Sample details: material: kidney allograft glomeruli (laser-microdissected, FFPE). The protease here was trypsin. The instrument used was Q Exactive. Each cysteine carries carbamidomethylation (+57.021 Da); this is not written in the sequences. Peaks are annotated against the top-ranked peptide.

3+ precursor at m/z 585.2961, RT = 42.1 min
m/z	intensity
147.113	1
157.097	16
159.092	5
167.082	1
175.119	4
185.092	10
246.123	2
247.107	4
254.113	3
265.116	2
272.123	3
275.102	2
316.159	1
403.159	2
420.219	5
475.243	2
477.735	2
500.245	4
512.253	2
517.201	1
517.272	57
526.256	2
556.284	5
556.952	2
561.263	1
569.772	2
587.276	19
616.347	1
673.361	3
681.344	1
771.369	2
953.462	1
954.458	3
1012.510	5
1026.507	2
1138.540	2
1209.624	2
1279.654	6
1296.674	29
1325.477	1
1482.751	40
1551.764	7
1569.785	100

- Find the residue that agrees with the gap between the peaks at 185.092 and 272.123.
  Measured gap 87.031 versus residue mass 87.032: a match to serine (S).

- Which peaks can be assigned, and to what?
  - 157.097: a2
- 159.092: immonium W
- 167.082: b2-H2O
- 175.119: y1
- 185.092: b2
- 254.113: b3-H2O
- 272.123: b3
- 316.159: y3-NH3
- 420.219: y4
- 500.245: y5-NH3
- 517.272: y5
- 556.284: y15+++
- 561.263: b10-NH3++
- 569.772: b10++
- 673.361: y7
- 953.462: b8
- 1012.510: y10
- 1138.540: b10
- 1279.654: y12-NH3
- 1296.674: y12
- 1482.751: y13
- 1551.764: y14-H2O
- 1569.785: y14

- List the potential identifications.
  - SPSWQRPNQGVPSTGR | 0.99